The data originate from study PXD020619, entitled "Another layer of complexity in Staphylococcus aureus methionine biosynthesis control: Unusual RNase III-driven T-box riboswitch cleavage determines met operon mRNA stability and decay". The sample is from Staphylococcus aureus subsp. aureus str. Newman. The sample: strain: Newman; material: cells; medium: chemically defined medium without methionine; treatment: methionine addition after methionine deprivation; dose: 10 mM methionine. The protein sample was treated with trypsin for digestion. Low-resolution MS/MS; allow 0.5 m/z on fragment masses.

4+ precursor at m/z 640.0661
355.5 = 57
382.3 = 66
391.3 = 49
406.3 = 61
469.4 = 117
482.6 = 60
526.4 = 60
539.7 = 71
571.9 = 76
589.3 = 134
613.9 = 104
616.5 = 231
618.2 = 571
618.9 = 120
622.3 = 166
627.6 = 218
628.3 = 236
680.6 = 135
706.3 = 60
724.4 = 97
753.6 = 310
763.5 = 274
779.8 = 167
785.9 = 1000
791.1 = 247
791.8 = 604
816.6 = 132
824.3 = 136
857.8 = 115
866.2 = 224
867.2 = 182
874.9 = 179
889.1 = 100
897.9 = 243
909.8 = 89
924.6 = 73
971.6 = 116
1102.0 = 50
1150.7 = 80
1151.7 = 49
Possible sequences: {"SPDSGHEVELVK(+8.01)EESYFFNISK(+8.01)": "confident, 99%"}
Mods: a heavy SILAC label on K12 and a heavy SILAC label on K22; Precursor mass error: -0.1 ppm; Cleavages seen: 13 of 21; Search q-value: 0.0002; Taxon: Staphylococcus aureus; Residues whose order the peaks leave open: S4-E7, E9-L10, K12-E13, E14-S15, I20-K22
Peaks accounted for: 469.4 is y4, 616.5 is y5, 763.5 is y6, 382.3 is y6++, 571.9 is y9++, 874.9 is y14++, 924.6 is y15++, 753.6 is y19+++, 791.8 is y20+++, 824.3 is y21+++, 526.4 is b10++, 1150.7 is b11, 816.6 is b15++, 897.9 is b16++, 971.6 is b17++, 1102.0 is b19++, 866.2 is y14-H2O++, 785.9 is y20-H2O+++, 889.1 is b16-H2O++, 1151.7 is b11 isotope